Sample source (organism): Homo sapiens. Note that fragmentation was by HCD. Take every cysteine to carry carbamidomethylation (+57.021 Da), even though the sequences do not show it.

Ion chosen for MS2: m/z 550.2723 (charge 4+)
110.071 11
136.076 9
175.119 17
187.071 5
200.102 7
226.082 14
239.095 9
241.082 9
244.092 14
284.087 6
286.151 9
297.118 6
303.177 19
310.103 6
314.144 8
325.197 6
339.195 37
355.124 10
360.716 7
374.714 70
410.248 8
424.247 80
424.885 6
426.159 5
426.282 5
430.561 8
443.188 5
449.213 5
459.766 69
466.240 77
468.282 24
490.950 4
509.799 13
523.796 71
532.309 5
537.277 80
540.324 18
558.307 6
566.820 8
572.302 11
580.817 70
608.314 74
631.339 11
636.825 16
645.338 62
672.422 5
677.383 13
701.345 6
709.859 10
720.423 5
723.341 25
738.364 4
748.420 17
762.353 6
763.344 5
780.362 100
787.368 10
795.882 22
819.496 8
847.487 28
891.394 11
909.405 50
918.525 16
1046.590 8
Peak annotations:
175.119	y1 +R
303.177	y2 +Q
466.240	y3 +Y
537.277	y4 +A
608.314	y5 +A
723.341	y6 +D
780.362	y7 +G
909.405	y8 +E
426.282	b4
540.324	b5 +N
677.383	b6 +H
339.195	b6++
748.420	b7 +A
374.714	b7++
847.487	b8 +V
424.247	b8++
918.525	b9 +A
459.766	b9++
1046.590	b10 +Q
523.796	b10++
580.817	b11++ +N
645.338	b12++ +E
709.859	b13++ +E
738.364	b14++ +G
795.882	b15++ +D
286.151	y2-NH3
449.213	y3-NH3
762.353	y7-H2O
763.344	y7-NH3
891.394	y8-H2O
572.302	b11-NH3++
636.825	b12-NH3++
701.345	b13-NH3++
787.368	b15-NH3++
720.423	a7
187.071	int(EG)
110.071	immonium H
136.076	immonium Y
Proposed peptide: [Carbamyl]-LGLVNHAVAQNEEGDAAYQR [0.99]
Precursor mass error: +4.0 ppm; Bond coverage: 16 of 19; Source protein: Enoyl-CoA hydratase domain-containing protein 2, mitochondrial (ECHDC2, Q86YB7); Position in protein: 204-223